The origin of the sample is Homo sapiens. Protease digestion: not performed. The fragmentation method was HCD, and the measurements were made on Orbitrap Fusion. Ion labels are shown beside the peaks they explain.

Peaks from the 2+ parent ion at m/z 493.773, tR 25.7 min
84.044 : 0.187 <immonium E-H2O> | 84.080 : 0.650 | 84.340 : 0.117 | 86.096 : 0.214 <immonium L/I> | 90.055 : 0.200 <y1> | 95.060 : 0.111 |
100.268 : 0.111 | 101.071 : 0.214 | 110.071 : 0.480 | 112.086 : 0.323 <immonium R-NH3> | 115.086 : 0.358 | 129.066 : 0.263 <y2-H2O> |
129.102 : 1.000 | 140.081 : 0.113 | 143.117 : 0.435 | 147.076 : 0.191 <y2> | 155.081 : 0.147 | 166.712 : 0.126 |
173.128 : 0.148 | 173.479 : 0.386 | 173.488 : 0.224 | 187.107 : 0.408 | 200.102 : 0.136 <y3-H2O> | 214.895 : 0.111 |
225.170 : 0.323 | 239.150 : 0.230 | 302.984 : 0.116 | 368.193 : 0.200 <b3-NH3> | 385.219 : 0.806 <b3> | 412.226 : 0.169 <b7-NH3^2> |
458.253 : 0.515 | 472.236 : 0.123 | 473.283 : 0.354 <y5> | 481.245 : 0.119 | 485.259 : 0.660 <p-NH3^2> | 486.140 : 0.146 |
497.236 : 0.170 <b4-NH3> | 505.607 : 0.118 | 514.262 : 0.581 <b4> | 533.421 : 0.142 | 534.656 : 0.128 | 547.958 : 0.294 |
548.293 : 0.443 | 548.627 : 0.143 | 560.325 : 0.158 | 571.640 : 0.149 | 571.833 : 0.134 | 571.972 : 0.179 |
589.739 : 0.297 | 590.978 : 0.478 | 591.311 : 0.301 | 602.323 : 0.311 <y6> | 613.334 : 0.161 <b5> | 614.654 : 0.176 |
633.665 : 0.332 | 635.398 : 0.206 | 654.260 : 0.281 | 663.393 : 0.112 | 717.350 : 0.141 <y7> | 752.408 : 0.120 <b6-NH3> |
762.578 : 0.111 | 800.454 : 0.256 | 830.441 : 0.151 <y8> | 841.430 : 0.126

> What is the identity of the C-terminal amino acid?
Alanine (A).

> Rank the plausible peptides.
RLDEVRAGA
Confidence: near certain

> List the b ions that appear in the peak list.
b3, b4 and b5.

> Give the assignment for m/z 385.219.
The peak at m/z 385.219 is the ion b3, which here means the first 3 residues (RLD), charge 1+.

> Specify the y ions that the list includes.
y1, y2, y5, y6, y7 and y8.

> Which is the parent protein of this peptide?
Trophoblast glycoprotein (TPBG, Q13641), residues 129 to 137.